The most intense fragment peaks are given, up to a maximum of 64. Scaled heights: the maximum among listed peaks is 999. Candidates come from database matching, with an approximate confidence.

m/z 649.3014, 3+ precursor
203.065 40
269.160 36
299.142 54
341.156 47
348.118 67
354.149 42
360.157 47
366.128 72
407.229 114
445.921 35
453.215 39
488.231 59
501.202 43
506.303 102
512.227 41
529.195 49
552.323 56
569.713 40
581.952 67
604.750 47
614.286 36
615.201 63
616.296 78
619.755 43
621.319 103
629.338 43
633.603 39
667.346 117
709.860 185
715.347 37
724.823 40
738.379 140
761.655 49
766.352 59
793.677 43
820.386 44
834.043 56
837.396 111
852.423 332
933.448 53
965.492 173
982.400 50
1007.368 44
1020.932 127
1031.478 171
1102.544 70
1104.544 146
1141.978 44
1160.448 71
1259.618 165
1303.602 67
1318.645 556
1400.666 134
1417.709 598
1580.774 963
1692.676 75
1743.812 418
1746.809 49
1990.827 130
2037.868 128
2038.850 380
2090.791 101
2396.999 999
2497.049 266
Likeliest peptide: DSYYVSEHLNADLTYR
Posterior probability: 0.99
Calculated mass: 1944.8854 Da | Error: -1.5 ppm | Bonds covered: 11 of 15 | Protein: Kdo domain containing protein (SAMN05444388_105263, A0A1M5P7I4) | Precursor neutral mass: 1944.882 Da | Order not shown by the fragments: D1-S2, L13-R16
Fragment ions:
203.065 40 b(2)
269.160 36 ?
299.142 54 ?
341.156 47 ?
348.118 67 b(3)-H2O
354.149 42 ?
360.157 47 ?
366.128 72 b(3)
407.229 114 ?
445.921 35 ?
453.215 39 ?
488.231 59 ?
501.202 43 a(4)
506.303 102 ?
512.227 41 ?
529.195 49 b(4)
552.323 56 y(4)
569.713 40 ?
581.952 67 y(14)+++
604.750 47 ?
614.286 36 ?
615.201 63 ?
616.296 78 y(10)++
619.755 43 ?
621.319 103 ?
629.338 43 ?
633.603 39 ?
667.346 117 y(5)
709.860 185 ?
715.347 37 ?
724.823 40 ?
738.379 140 y(6)
761.655 49 ?
766.352 59 ?
793.677 43 ?
820.386 44 ?
834.043 56 ?
837.396 111 ?
852.423 332 y(7)
933.448 53 ?
965.492 173 y(8)
982.400 50 ?
1007.368 44 ?
1020.932 127 ?
1031.478 171 ?
1102.544 70 y(9)
1104.544 146 ?
1141.978 44 ?
1160.448 71 ?
1259.618 165 ?
1303.602 67 ?
1318.645 556 y(11)
1400.666 134 y(12)-NH3
1417.709 598 y(12)
1580.774 963 y(13)
1692.676 75 ?
1743.812 418 y(14)
1746.809 49 ?
1990.827 130 ?
2037.868 128 ?
2038.850 380 ?
2090.791 101 ?
2396.999 999 ?
2497.049 266 ?
Likely interfering peptide: VVNDKPDFEC[+57.0215]MVEGHTDDVPYK (4+), giving y(3) 407.229, y(7) 837.396, y(9) 1031.478, y(17) 2038.850

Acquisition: The sample derives from Flavobacterium johnsoniae. enzyme=trypsin. The mass spectrometer was timsTOF Pro.